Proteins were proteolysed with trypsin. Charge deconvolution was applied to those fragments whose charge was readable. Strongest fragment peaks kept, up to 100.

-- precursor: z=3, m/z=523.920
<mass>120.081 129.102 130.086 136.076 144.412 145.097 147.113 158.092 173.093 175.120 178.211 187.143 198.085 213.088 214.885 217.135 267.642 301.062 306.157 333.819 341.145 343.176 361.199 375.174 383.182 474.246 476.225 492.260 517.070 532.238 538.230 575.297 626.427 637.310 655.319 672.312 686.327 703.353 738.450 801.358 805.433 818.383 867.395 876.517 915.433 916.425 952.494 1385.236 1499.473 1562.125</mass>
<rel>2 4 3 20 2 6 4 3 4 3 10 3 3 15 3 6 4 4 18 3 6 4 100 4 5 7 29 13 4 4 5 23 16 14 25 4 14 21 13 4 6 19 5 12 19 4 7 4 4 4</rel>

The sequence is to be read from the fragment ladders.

Neutral precursor mass: 1568.738 Da, from m/z 523.920 at charge 3+.

The y ladder begins at 19.018 (water plus a proton) and is read from the C-terminus:
y1 175.120: +156.102 = R
y2 361.199: +186.079 = W
y3 476.225: +115.026 = D
y4 575.297: +99.072 = V
y5 703.353: +128.056 = Q
y6 818.383: +115.030 = D
y7 915.433: +97.050 = P
The whole peptide (MH+) lies 654.31 above the last y ion, matching a gap, not read here

Series: b; read from: N-terminus; start: a proton (1.007):
b 306.157: +305.150 = a gap, not read here
b 492.260: +186.103 = a gap that could be S + V
b 655.319: +163.059 = Y
b 867.395: +212.076 = a gap that could be D + P

That gives {305.150}{186.103}YPDQVDWR; these steps do not settle the rest.

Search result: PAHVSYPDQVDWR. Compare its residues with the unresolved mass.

- PAH: calculated 305.149, observed 305.150
- VS: calculated 186.100, observed 186.103
The whole peptide comes to 1568.737 Da, against 1568.738 measured.

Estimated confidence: almost certain, 99%
Fragment assignments:
136.076  Y immonium
158.092  y1-NH3
175.120  y1
213.088  internal PD
306.157  b3
341.145  internal PDQ
343.176  y5-H2O++
361.199  y2
474.246  b5-H2O
476.225  y3
492.260  b5
575.297  y4
637.310  b6-H2O
655.319  b6
686.327  y5-NH3
703.353  y5
801.358  y6-NH3
818.383  y6
867.395  b8
915.433  y7